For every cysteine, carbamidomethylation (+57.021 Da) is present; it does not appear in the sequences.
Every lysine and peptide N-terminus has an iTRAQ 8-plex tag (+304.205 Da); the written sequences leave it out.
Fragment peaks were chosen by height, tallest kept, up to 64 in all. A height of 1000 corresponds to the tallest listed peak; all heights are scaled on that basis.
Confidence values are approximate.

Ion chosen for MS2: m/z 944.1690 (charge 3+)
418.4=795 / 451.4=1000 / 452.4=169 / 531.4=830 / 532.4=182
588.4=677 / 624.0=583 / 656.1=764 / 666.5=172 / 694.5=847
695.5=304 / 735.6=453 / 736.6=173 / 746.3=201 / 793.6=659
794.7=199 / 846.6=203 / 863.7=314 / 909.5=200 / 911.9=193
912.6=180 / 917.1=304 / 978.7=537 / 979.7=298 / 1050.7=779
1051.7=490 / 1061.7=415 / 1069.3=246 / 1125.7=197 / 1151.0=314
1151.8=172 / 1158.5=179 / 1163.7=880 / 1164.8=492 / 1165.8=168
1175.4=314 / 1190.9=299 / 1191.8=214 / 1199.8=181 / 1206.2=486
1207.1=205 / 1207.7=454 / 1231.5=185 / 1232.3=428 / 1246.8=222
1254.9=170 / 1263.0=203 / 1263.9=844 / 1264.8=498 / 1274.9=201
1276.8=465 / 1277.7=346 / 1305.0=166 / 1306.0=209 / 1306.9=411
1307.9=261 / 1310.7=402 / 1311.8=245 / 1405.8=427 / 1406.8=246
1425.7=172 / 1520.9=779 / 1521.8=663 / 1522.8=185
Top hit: LLYVQELLEDGQM[Oxidation]DQFHK, confident
Modified residues: oxidation on M13
Molecular formula: C113[13C]14H200N30[15N]2O38S
Monoisotopic mass: 2829.4832 Da
Precursor mass error: +0.7 ppm
Intensity explained: 66%
Backbone bonds with an ion: 15 of 17
Measured neutral mass: 2829.485 Da
Fragment matches: b(1) = 418.4, y(1) = 451.4, y(1) isotope = 452.4, b(2) = 531.4, b(2) isotope = 532.4, y(2) = 588.4, y(8)^2 = 656.1, a(3) = 666.5, b(3) = 694.5, b(3) isotope = 695.5, y(3) = 735.6, y(3) isotope = 736.6, b(4) = 793.6, b(4) isotope = 794.7, y(4)-NH3 = 846.6, y(4) = 863.7, y(5) = 978.7, y(5) isotope = 979.7, b(6) = 1050.7, b(6) isotope = 1051.7, y(15)^2 = 1069.3, y(6) = 1125.7, y(16)^2 = 1151.0, b(7) = 1163.7, b(7) isotope = 1164.8, b(17)^2 = 1190.9, b(8) = 1276.8, b(8) isotope = 1277.7, y(8) = 1310.7, y(8) isotope = 1311.8, b(9) = 1405.8, b(9) isotope = 1406.8, y(9) = 1425.7, b(10) = 1520.9, b(10) isotope = 1521.8

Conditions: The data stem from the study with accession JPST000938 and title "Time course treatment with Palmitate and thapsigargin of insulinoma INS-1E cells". Sample origin: Rattus rattus. Conditions of this sample: material: INS-1E insulinoma cells; strain: INS-1E. Digest: trypsin. For these measurements the instrument was LTQ Orbitrap Velos and fragmentation was done by CID. Low-resolution MS/MS; allow 0.5 m/z on fragment masses.